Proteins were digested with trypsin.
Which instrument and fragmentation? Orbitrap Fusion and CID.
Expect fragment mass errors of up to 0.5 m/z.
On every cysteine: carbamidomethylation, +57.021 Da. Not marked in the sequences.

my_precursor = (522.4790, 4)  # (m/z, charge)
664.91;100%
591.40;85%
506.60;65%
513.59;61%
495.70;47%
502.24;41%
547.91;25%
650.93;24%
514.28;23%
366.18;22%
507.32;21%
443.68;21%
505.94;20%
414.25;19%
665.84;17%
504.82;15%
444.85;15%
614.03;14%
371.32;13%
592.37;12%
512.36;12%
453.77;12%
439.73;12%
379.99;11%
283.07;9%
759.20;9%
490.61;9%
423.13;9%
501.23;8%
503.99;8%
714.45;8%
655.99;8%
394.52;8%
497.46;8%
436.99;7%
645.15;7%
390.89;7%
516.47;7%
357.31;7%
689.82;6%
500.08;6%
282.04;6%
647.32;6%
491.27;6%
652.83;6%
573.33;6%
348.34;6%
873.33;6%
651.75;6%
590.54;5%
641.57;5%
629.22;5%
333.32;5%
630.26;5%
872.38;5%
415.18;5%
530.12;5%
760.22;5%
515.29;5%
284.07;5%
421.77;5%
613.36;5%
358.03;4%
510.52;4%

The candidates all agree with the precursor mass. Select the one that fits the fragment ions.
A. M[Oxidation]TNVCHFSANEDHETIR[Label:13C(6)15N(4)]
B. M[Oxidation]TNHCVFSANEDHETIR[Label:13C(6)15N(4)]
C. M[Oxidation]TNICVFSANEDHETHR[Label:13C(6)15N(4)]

B, peptide M[Oxidation]TNHCVFSANEDHETIR[Label:13C(6)15N(4)].

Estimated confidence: confident, 98%
Peak labels:
| m/z | ion |
|---|---|
| 512.36 | y8(2+) |
| 547.91 | y9(2+) |
| 591.40 | y10(2+) |
| 664.91 | y11(2+) |
| 443.68 | y11(3+) |
| 714.45 | y12(2+) |
| 500.08 | b4 |
| 759.20 | b6 |
| 453.77 | b7(2+) |
| 655.99 | y11-H2O(2+) |
| 760.22 | b6 13C |